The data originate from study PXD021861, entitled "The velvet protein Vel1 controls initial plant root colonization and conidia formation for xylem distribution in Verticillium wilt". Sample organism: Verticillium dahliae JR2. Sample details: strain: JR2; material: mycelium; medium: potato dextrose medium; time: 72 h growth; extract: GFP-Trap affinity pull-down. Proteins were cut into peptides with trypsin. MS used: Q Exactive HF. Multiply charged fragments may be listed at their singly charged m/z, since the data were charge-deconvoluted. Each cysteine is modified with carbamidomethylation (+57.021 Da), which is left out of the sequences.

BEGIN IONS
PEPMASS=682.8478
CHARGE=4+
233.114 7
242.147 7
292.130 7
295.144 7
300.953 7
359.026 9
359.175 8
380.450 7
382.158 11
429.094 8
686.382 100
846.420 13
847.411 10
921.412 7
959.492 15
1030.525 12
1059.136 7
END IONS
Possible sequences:
1) TAVYLASAAAGEFFADIALCPLEATR	tentative
Neutral mass: 2727.362 Da
Peak labels: int(FF) 295.144; y6 686.382; y7 846.420; y8 959.492; y9 1030.525